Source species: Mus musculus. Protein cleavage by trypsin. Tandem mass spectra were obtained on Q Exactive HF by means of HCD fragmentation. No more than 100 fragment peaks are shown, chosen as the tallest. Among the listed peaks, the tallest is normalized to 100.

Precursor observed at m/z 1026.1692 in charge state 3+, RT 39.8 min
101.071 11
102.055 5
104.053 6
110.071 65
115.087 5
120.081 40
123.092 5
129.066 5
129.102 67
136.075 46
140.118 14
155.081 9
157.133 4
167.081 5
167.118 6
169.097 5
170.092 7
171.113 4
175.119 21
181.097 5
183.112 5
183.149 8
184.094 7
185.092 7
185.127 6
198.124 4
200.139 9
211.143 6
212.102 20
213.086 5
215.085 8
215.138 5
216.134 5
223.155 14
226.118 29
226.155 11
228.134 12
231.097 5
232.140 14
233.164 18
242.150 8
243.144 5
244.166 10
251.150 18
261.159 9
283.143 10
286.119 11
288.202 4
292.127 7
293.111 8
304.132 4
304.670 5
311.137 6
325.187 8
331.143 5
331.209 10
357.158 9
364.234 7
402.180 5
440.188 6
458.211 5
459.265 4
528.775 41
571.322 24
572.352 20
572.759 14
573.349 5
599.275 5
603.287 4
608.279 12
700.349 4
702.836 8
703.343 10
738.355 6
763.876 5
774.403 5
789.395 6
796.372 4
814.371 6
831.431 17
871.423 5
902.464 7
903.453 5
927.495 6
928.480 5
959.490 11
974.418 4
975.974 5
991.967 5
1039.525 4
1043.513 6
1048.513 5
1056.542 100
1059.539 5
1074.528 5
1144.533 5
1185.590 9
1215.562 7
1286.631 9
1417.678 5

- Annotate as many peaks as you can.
  m/z 175.12: y1 +R
m/z 331.21: y3 +GV
m/z 459.27: y4 +Q
m/z 572.35: y5 +L
m/z 774.40: y7 +SD
m/z 831.43: y8 +G
m/z 902.46: y9 +A
m/z 959.49: y10 +G
m/z 1056.54: y11 +P
m/z 528.78: y11^2
m/z 1185.59: y12 +E
m/z 1286.63: y13 +T
m/z 1417.68: y14 +M
m/z 261.16: b2 +FI
m/z 789.40: b7
m/z 1074.53: b9 +GK(+100.02)
m/z 702.84: b12^2 +C(+57.02)IG
m/z 738.36: b13^2 +A
m/z 1039.53: y11-NH3
m/z 700.35: b6-H2O
m/z 233.16: a2
m/z 226.12: internal PGA
m/z 242.15: internal IGA
m/z 286.12: internal MTA-H2O
m/z 304.13: internal MTA
m/z 331.14: internal C(+57.02)IG
m/z 357.16: internal PQM
m/z 402.18: internal C(+57.02)IGA
m/z 101.07: imm. Q
m/z 102.06: imm. E
m/z 104.05: imm. M
m/z 120.08: imm. F
m/z 703.34: b12^2 M+1

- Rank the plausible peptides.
  FIPQMTAGK(+100.02)C(+57.02)IGAIAMTEPGAGSDLQGVR
Assignment confidence: 98%

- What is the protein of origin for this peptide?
  Long-chain specific acyl-CoA dehydrogenase, mitochondrial (Acadl, P51174), residues 157 to 185.

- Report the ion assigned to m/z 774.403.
  The ion y7 accounts for m/z 774.403: the last 7 residues (SDLQGVR), charge 1+.

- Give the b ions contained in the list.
  b2, b7, b9, b12 and b13.